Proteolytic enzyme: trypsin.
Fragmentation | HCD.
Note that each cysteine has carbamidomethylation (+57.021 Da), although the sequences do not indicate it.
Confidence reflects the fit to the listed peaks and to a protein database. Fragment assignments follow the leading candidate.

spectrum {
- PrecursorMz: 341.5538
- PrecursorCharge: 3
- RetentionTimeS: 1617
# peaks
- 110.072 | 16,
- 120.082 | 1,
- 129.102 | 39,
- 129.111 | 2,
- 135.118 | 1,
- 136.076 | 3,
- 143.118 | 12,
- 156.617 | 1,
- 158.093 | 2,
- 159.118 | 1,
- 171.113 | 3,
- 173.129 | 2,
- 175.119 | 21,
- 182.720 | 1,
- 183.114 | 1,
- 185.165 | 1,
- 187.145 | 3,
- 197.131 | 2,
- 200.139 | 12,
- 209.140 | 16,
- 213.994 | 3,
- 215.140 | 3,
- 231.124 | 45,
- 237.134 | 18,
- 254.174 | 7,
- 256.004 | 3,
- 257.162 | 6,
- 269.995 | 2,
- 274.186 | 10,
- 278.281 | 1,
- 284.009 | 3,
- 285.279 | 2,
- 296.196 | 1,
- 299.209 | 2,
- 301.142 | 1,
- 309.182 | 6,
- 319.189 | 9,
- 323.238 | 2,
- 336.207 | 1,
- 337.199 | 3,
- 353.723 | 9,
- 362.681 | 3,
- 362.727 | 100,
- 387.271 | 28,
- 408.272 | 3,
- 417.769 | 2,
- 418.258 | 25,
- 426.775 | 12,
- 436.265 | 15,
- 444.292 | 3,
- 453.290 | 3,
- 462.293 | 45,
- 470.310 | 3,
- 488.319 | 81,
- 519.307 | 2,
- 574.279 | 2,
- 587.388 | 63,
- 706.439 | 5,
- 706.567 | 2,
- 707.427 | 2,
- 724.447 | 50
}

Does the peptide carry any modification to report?
No, nothing to report.

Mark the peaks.
- 110.07: immonium H
- 143.12: a2
- 158.09: y1-NH3
- 171.11: b2
- 175.12: y1
- 187.15: internal-TL-CO
- 200.14: internal-AK
- 209.14: internal-HV-CO
- 215.14: internal-TL
- 237.13: internal-HV
- 257.16: y2-NH3
- 274.19: y2
- 299.21: b3
- 337.20: internal-AKH
- 353.72: y6-H2O++
- 362.73: y6++
- 387.27: y3
- 408.27: a4
- 417.77: y7-H2O++
- 418.26: b4-H2O
- 426.78: y7++
- 436.27: b4
- 453.29: y8-H2O++
- 462.29: y8++
- 470.31: y4-H2O
- 488.32: y4
- 587.39: y5
- 706.44: y6-H2O
- 707.43: y6-NH3
- 724.45: y6

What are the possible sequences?
1. VAKHVTLVR (0.99)

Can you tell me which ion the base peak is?
Ion: y6++. m/z: 362.727. Corresponds to the last 6 residues (HVTLVR), charge 2+.

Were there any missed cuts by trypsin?
Total missed: 1 (after K3).